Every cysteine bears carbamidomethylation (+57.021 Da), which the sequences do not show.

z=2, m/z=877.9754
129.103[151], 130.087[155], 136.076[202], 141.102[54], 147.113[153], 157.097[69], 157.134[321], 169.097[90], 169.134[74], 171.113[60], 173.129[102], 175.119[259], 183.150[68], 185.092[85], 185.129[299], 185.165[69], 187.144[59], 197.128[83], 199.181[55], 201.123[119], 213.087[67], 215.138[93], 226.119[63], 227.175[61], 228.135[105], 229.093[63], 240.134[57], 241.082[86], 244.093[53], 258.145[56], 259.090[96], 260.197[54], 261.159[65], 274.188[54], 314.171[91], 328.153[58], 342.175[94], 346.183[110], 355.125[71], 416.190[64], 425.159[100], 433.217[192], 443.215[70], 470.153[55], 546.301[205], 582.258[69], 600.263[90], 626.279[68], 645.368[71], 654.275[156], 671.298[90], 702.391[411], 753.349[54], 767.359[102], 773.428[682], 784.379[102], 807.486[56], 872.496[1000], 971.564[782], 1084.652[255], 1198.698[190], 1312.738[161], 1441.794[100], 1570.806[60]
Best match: AIEENNLVVAGVLSGNR
Posterior probability: 0.99
Monoisotopic mass: 1753.9323 Da | Precursor error: +2.3 ppm | Backbone bonds with an ion: 14 of 16 | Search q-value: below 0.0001 | From protein: Cytoplasmic aconitate hydratase (aco-1, Q23500) | Species: Caenorhabditis elegans | Observed mass: 1753.936 Da
What each peak is:
129.103[151] <GV-28 internal>, 130.087[155] <none>, 136.076[202] <none>, 141.102[54] <none>, 147.113[153] <none>, 157.097[69] <GV internal>, 157.134[321] <a2>, 169.097[90] <none>, 169.134[74] <none>, 171.113[60] <VA internal>, 173.129[102] <LS-28 internal>, 175.119[259] <y1>, 183.150[68] <none>, 185.092[85] <none>, 185.129[299] <b2>, 185.165[69] <none>, 187.144[59] <none>, 197.128[83] <none>, 199.181[55] <none>, 201.123[119] <LS internal>, 213.087[67] <none>, 215.138[93] <none>, 226.119[63] <none>, 227.175[61] <none>, 228.135[105] <NL internal>, 229.093[63] <NN internal>, 240.134[57] <LSG-18 internal>, 241.082[86] <none>, 244.093[53] <EN internal>, 258.145[56] <LSG internal>, 259.090[96] <none>, 260.197[54] <none>, 261.159[65] <none>, 274.188[54] <none>, 314.171[91] <b3>, 328.153[58] <none>, 342.175[94] <NNL internal>, 346.183[110] <y3>, 355.125[71] <none>, 416.190[64] <y4-17>, 425.159[100] <none>, 433.217[192] <y4>, 443.215[70] <b4>, 470.153[55] <none>, 546.301[205] <y5>, 582.258[69] <none>, 600.263[90] <none>, 626.279[68] <none>, 645.368[71] <y6>, 654.275[156] <b6-17>, 671.298[90] <b6>, 702.391[411] <y7>, 753.349[54] <none>, 767.359[102] <b7-17>, 773.428[682] <y8>, 784.379[102] <b7>, 807.486[56] <none>, 872.496[1000] <y9>, 971.564[782] <y10>, 1084.652[255] <y11>, 1198.698[190] <y12>, 1312.738[161] <y13>, 1441.794[100] <y14>, 1570.806[60] <y15>

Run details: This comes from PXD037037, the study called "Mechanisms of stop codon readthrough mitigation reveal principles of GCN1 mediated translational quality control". Species listed for the study: Caenorhabditis elegans and Homo sapiens. The peptides come from proteins digested with trypsin. The measurements used Q Exactive HF as the mass spectrometer and HCD for fragmentation.